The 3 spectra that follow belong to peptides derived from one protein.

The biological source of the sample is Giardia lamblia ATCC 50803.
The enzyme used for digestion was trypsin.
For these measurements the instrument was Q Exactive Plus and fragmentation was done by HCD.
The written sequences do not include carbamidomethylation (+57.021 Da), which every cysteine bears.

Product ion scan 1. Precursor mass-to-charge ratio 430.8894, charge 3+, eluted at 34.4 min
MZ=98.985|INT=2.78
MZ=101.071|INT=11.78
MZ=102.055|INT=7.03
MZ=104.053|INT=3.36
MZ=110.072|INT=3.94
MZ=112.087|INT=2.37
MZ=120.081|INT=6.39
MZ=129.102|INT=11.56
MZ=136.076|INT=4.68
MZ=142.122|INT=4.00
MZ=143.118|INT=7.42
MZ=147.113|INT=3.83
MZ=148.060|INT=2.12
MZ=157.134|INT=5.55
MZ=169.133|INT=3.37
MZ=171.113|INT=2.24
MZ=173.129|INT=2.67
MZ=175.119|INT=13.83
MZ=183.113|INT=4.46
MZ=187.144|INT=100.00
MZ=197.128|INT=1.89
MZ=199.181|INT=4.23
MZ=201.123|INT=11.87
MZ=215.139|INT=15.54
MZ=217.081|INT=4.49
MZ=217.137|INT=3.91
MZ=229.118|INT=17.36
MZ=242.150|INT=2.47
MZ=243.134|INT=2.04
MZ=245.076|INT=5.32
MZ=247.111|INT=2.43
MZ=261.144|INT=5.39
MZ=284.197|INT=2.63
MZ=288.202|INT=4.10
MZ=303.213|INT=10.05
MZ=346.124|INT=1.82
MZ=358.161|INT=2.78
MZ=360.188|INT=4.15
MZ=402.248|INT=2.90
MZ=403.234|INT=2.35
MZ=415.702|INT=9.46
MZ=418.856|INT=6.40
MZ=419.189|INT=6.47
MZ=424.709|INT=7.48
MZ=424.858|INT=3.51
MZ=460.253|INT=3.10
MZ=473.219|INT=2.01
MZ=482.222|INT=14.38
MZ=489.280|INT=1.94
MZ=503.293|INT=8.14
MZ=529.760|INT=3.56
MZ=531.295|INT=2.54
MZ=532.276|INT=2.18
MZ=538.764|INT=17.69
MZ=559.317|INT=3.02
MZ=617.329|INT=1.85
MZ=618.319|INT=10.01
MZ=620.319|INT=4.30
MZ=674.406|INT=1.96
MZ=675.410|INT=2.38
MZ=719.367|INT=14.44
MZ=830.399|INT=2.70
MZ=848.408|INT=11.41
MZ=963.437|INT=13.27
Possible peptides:
1. TILDETDAEKR 0.99
Marked peaks: 187.144 (a2), 538.764 (y9++), 229.118 (int LD), 215.139 (b2), 719.367 (y6), 482.222 (y8++), 175.119 (y1), 963.437 (y8), 201.123 (int LD-CO), 848.408 (y7), 303.213 (y2), 618.319 (y5), 415.702 (y7-H2O++), 503.293 (y4), 424.709 (y7++), 102.055 (E immonium), 245.076 (int DE), 217.081 (int TD), 360.188 (y6++), 529.760 (y9-H2O++), 358.161 (int LDE), 830.399 (y7-H2O), 112.087 (R-NH3 immonium), 473.219 (y8-H2O++), 197.128 (b2-H2O), 346.124 (int DET)

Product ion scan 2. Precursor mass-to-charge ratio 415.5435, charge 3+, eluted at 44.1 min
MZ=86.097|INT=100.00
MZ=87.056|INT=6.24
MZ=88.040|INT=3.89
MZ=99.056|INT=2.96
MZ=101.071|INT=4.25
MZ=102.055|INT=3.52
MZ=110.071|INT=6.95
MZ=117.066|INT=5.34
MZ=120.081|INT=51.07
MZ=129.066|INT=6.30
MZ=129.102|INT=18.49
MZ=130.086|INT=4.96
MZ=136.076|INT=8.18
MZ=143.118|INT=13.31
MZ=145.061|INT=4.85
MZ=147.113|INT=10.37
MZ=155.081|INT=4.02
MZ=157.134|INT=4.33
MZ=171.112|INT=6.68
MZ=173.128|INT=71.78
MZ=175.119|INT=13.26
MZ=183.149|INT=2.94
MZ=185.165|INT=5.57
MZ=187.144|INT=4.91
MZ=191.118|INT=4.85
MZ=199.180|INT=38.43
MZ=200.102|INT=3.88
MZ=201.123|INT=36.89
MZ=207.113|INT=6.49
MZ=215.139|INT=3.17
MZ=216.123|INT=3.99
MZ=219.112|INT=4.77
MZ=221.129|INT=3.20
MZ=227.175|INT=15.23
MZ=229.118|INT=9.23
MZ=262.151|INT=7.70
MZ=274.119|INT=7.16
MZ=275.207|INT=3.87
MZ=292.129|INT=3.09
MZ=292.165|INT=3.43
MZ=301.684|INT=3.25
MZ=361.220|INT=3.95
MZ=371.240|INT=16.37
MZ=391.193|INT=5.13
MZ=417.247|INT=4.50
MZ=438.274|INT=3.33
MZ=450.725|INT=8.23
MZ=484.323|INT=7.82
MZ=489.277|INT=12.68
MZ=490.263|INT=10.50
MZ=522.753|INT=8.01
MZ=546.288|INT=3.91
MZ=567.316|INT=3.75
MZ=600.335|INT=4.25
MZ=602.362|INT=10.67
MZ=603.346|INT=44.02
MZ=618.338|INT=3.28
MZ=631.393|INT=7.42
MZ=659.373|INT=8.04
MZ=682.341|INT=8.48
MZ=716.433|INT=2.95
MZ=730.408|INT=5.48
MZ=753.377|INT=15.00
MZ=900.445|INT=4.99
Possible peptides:
1. SLGSFADEYKK 0.99
Marked peaks: 86.097 (L/I immonium), 173.128 (a2), 120.081 (F immonium), 201.123 (b2), 129.102 (y1-H2O), 753.377 (y6), 143.118 (int LG-CO), 147.113 (y1), 682.341 (y5), 450.725 (y7++), 136.076 (Y immonium), 522.753 (y9++), 274.119 (int GSF-H2O), 171.112 (int LG), 117.066 (int GS-CO), 900.445 (y7), 130.086 (y1-NH3), 145.061 (int GS), 191.118 (int FA-CO), 219.112 (int FA), 88.040 (D immonium), 275.207 (y2), 567.316 (y4), 102.055 (E immonium), 292.165 (int YK), 438.274 (y3), 292.129 (int GSF)
Likely also present: AGAFIPVR [z=2] - 129.066 (b2), 175.119 (y1), 200.102 (b3), 371.240 (y3), 484.323 (y4), 631.393 (y5)

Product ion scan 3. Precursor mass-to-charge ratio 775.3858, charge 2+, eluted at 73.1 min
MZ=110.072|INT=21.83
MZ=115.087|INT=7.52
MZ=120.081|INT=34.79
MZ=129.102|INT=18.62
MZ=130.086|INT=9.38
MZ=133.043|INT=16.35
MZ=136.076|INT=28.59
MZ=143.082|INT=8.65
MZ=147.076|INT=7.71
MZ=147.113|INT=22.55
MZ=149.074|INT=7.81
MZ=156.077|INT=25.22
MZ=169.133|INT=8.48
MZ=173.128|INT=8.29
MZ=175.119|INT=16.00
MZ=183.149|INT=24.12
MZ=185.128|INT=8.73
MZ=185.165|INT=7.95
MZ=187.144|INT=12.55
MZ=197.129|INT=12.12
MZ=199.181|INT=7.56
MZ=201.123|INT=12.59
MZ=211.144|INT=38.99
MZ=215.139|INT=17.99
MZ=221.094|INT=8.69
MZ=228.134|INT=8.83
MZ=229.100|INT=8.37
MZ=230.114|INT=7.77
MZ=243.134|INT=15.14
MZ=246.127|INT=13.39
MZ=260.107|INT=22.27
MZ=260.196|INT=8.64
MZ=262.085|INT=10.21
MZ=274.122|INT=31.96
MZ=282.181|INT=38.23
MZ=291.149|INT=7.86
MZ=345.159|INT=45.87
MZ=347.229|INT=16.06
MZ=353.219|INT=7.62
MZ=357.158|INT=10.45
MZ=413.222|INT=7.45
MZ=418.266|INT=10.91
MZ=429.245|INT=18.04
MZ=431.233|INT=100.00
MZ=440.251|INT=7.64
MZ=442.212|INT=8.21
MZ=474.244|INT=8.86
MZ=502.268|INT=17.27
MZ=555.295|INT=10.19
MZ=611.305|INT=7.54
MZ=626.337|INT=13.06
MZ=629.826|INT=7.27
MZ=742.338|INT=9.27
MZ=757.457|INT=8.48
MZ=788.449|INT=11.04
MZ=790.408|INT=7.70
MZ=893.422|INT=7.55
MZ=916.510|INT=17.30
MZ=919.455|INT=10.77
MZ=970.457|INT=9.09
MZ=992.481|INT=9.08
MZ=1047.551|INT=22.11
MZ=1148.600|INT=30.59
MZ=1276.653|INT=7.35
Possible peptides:
1. AAMQTMQEQLASLK 0.99
Marked peaks: 274.122 (b3), 1148.600 (y10), 147.113 (y1), 1047.551 (y9), 129.102 (y1-H2O), 916.510 (y8), 347.229 (y3), 246.127 (a3), 788.449 (y7), 418.266 (y4), 130.086 (y1-NH3), 143.082 (b2), 260.196 (y2), 115.087 (a2), 1276.653 (y11), 629.826 (y11-H2O++)

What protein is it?
Ankyrin repeat protein 1 (GL50803_0013766, A0A644F2F6, Giardia intestinalis).

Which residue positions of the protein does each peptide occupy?
SLGSFADEYKK (281-291), TILDETDAEKR (442-452), AAMQTMQEQLASLK (661-674).

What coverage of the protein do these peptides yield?
Sequence coverage: 36/819 residues, 4%.